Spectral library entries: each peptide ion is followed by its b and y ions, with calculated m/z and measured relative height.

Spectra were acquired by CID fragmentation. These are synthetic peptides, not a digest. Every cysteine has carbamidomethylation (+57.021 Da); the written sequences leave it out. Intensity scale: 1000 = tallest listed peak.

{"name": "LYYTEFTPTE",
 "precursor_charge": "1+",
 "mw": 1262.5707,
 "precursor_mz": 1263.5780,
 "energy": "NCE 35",
 "peaks": [[440.218, 42, "b3"], [447.209, 146, "y4"], [541.266, 83, "b4"], [594.277, 42, "y5"], [670.308, 125, "b5"], [723.320, 21, "y6"], [817.377, 208, "b6"], [824.367, 104, "y7"], [918.424, 1000, "b7"], [987.431, 21, "y8"], [1015.477, 62, "b8"], [1116.525, 208, "b9"]]}

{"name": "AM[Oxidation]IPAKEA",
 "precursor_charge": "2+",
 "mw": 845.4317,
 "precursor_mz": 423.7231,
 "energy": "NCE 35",
 "peaks": [[219.080, 450, "b2"], [258.145, 10, "y5^2"], [314.678, 70, "b6^2"], [332.164, 570, "b3"], [347.193, 90, "y3"], [379.199, 460, "b7^2"], [388.205, 240, "y7^2"], [418.230, 50, "y4"], [500.254, 40, "b5"], [515.282, 1000, "y5"], [628.366, 520, "y6"], [757.391, 110, "b7"], [775.402, 20, "y7"]]}

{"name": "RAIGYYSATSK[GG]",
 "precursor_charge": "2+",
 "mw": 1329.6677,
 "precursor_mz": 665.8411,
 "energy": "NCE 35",
 "peaks": [[228.146, 30, "b2"], [261.156, 540, "y1"], [341.230, 110, "b3"], [348.188, 620, "y2"], [398.251, 60, "b4"], [406.208, 10, "b7^2"], [449.235, 400, "y3"], [467.219, 20, "y7^2"], [492.251, 20, "b9^2"], [520.273, 160, "y4"], [535.767, 120, "b10^2"], [561.314, 430, "b5"], [587.791, 130, "y10^2"], [607.305, 370, "y5"], [724.378, 510, "b6"], [770.368, 320, "y6"], [811.410, 260, "b7"], [882.447, 760, "b8"], [933.431, 50, "y7"], [983.495, 1000, "b9"], [990.453, 120, "y8"], [1070.526, 670, "b10"], [1103.537, 40, "y9"], [1174.574, 10, "y10"]]}

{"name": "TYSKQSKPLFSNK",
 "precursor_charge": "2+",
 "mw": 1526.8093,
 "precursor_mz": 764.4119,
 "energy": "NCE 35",
 "peaks": [[261.156, 22, "y2"], [265.118, 67, "b2"], [348.188, 156, "y3"], [352.150, 44, "b3"], [480.245, 67, "b4"], [495.256, 156, "y4"], [524.793, 22, "y9^2"], [588.840, 89, "y10^2"], [590.822, 89, "b10^2"], [608.304, 355, "b5"], [632.356, 533, "y11^2"], [634.338, 44, "b11^2"], [691.359, 267, "b12^2"], [695.336, 200, "b6"], [705.393, 1000, "y6"], [713.888, 89, "y12^2"], [823.431, 378, "b7"], [833.488, 178, "y7"], [920.484, 533, "b8"], [1033.568, 222, "b9"], [1048.579, 355, "y9"], [1176.674, 89, "y10"], [1180.636, 267, "b10"], [1263.706, 133, "y11"], [1267.668, 89, "b11"], [1381.711, 44, "b12"]]}

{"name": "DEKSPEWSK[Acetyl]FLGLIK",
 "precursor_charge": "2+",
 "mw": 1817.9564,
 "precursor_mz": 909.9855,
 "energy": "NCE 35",
 "peaks": [[373.281, 60, "y3"], [430.302, 70, "y4"], [430.784, 10, "y7^2"], [460.204, 210, "b4"], [543.386, 40, "y5"], [557.257, 10, "b5"], [680.387, 40, "y11^2"], [686.299, 40, "b6"], [690.455, 70, "y6"], [723.849, 80, "b12^2"], [780.391, 30, "b13^2"], [787.951, 280, "y13^2"], [836.933, 40, "b14^2"], [852.472, 560, "y14^2"], [860.560, 60, "y7"], [872.378, 50, "b7"], [947.592, 180, "y8"], [959.411, 10, "b8"], [1129.516, 30, "b9"], [1133.672, 160, "y9"], [1262.714, 30, "y10"], [1276.584, 30, "b10"], [1359.767, 1000, "y11"], [1389.668, 50, "b11"], [1446.799, 400, "y12"], [1559.774, 50, "b13"], [1672.858, 40, "b14"]]}

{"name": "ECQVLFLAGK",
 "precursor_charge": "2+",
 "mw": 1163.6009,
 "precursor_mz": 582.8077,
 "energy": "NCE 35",
 "peaks": [[204.134, 110, "y2"], [275.171, 260, "y3"], [290.081, 60, "b2"], [388.255, 670, "y4"], [418.139, 20, "b3"], [438.271, 80, "y8^2"], [517.208, 80, "b4"], [518.286, 50, "y9^2"], [535.324, 930, "y5"], [630.292, 50, "b5"], [648.408, 1000, "y6"], [747.476, 250, "y7"], [777.360, 80, "b6"], [875.535, 210, "y8"], [890.444, 50, "b7"], [961.481, 50, "b8"], [1018.503, 20, "b9"], [1035.566, 30, "y9"]]}

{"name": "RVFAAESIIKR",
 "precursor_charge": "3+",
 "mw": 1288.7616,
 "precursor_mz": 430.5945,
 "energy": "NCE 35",
 "peaks": [[175.119, 160, "y1"], [208.653, 60, "y3^2"], [256.177, 20, "b2"], [265.195, 110, "y4^2"], [273.163, 30, "b5^2"], [303.214, 250, "y2"], [308.711, 920, "y5^2"], [337.685, 30, "b6^2"], [373.232, 100, "y6^2"], [381.201, 60, "b7^2"], [403.245, 80, "b3"], [408.751, 90, "y7^2"], [416.298, 1000, "y3"], [444.269, 10, "y8^2"], [474.282, 300, "b4"], [517.803, 40, "y9^2"], [529.382, 270, "y4"], [545.319, 480, "b5"], [558.332, 20, "b10^2"], [567.338, 100, "y10^2"], [616.414, 480, "y5"], [674.362, 510, "b6"], [745.457, 80, "y6"], [761.394, 210, "b7"], [874.478, 70, "b8"], [987.562, 20, "b9"]]}

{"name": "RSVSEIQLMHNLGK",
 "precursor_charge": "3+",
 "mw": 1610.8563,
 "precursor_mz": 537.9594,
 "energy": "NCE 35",
 "peaks": [[204.134, 70, "y2"], [215.624, 30, "b4^2"], [244.140, 30, "b2"], [280.145, 20, "b5^2"], [284.664, 110, "y5^2"], [317.218, 60, "y3"], [336.687, 100, "b6^2"], [343.209, 60, "b3"], [350.184, 100, "y6^2"], [400.717, 70, "b7^2"], [406.726, 140, "y7^2"], [430.241, 60, "b4"], [431.261, 200, "y4"], [457.259, 140, "b8^2"], [470.755, 130, "y8^2"], [522.779, 110, "b9^2"], [527.297, 290, "y9^2"], [559.283, 1000, "b5"], [568.320, 510, "y5"], [591.308, 120, "b10^2"], [635.335, 50, "y11^2"], [648.330, 170, "b11^2"], [672.367, 430, "b6"], [684.869, 140, "y12^2"], [699.361, 750, "y6"], [704.872, 300, "b12^2"], [728.385, 70, "y13^2"], [733.383, 480, "b13^2"], [800.426, 440, "b7"], [812.445, 550, "y7"], [913.510, 160, "b8"], [940.503, 70, "y8"], [1044.551, 90, "b9"]]}

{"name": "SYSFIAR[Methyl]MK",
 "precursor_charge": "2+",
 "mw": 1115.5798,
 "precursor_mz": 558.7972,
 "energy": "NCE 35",
 "peaks": [[251.103, 200, "b2"], [260.157, 20, "y4^2"], [278.153, 70, "y2"], [316.699, 30, "y5^2"], [338.135, 210, "b3"], [390.233, 110, "y6^2"], [420.224, 20, "b7^2"], [433.749, 1000, "y7^2"], [448.270, 170, "y3"], [485.203, 100, "b4"], [485.744, 40, "b8^2"], [515.281, 210, "y8^2"], [519.307, 690, "y4"], [598.287, 40, "b5"], [632.391, 600, "y5"], [669.324, 20, "b6"], [779.460, 430, "y6"], [839.441, 140, "b7"], [866.492, 720, "y7"], [970.482, 160, "b8"]]}

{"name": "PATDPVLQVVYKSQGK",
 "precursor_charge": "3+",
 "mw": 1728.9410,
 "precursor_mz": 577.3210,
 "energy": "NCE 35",
 "peaks": [[169.097, 30, "b2"], [270.145, 30, "b3"], [355.695, 20, "y6^2"], [385.172, 190, "b4"], [405.229, 40, "y7^2"], [419.225, 70, "y4"], [454.764, 30, "y8^2"], [482.225, 10, "b5"], [518.793, 30, "y9^2"], [547.320, 60, "y5"], [581.293, 40, "b6"], [624.869, 10, "y11^2"], [673.396, 1000, "y12^2"], [694.377, 50, "b7"], [710.383, 150, "y6"], [730.909, 180, "y13^2"], [763.914, 20, "b14^2"], [781.433, 990, "y14^2"], [792.425, 30, "b15^2"], [809.452, 140, "y7"], [816.951, 310, "y15^2"], [822.436, 90, "b8"], [908.520, 70, "y8"], [921.504, 40, "b9"], [1020.572, 20, "b10"], [1036.579, 30, "y9"], [1149.663, 10, "y10"]]}

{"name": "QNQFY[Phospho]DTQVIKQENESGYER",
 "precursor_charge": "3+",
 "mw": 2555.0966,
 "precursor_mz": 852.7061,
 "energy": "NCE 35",
 "peaks": [[304.162, 20, "y2"], [371.167, 20, "b3"], [467.225, 30, "y3"], [518.236, 20, "b4"], [524.246, 60, "y4"], [556.236, 40, "y9^2"], [611.278, 220, "y5"], [620.284, 680, "y10^2"], [676.826, 330, "y11^2"], [723.327, 30, "b11^2"], [726.360, 230, "y12^2"], [740.321, 100, "y6"], [761.265, 40, "b5"], [787.356, 30, "b12^2"], [790.389, 130, "y13^2"], [840.913, 1000, "y14^2"], [898.427, 250, "y15^2"], [908.899, 10, "b14^2"], [983.406, 90, "y8"], [1016.936, 10, "b16^2"], [1019.941, 240, "y16^2"], [1093.475, 710, "y17^2"], [1105.399, 20, "b8"], [1111.465, 140, "y9"], [1157.505, 20, "y18^2"], [1191.500, 20, "b19^2"], [1204.467, 30, "b9"], [1239.560, 60, "y10"], [1317.551, 20, "b10"], [1352.644, 20, "y11"]]}

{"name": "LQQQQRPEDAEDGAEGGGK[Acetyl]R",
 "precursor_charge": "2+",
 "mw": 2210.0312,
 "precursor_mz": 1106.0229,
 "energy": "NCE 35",
 "peaks": [[498.267, 10, "b4"], [516.289, 180, "y5"], [626.326, 10, "b5"], [716.369, 20, "y7"], [773.390, 1000, "y8"], [782.427, 90, "b6"], [783.861, 40, "b14^2"], [888.417, 130, "y9"], [921.422, 10, "y17^2"], [985.452, 20, "y18^2"], [1008.522, 110, "b8"], [1017.460, 20, "y10"], [1088.497, 820, "y11"], [1123.549, 740, "b9"], [1194.586, 20, "b10"], [1203.524, 100, "y12"], [1323.629, 90, "b11"], [1429.619, 140, "y14"], [1438.656, 730, "b12"], [1495.677, 10, "b13"], [1566.714, 20, "b14"], [1695.757, 80, "b15"], [1752.778, 20, "b16"]]}

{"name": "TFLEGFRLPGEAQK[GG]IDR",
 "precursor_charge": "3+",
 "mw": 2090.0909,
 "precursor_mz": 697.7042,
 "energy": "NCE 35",
 "peaks": [[249.123, 150, "b2"], [290.146, 10, "y2"], [362.207, 60, "b3"], [387.217, 20, "y5^2"], [403.230, 50, "y3"], [422.735, 60, "y6^2"], [426.224, 20, "b7^2"], [482.766, 20, "b8^2"], [491.250, 60, "b4"], [531.293, 20, "b9^2"], [548.271, 10, "b5"], [564.294, 180, "y9^2"], [620.836, 40, "y10^2"], [624.325, 50, "b11^2"], [645.368, 70, "y4"], [659.843, 160, "b12^2"], [723.872, 30, "b13^2"], [772.421, 140, "y12^2"], [773.426, 60, "y5"], [800.931, 880, "y13^2"], [844.464, 60, "y6"], [844.941, 30, "b14^2"], [851.441, 60, "b7"], [865.453, 540, "y14^2"], [901.483, 40, "b15^2"], [921.995, 1000, "y15^2"], [958.997, 70, "b16^2"], [964.525, 110, "b8"], [995.529, 30, "y16^2"], [1030.528, 10, "y8"], [1127.580, 20, "y9"], [1240.664, 10, "y10"], [1247.642, 20, "b11"]]}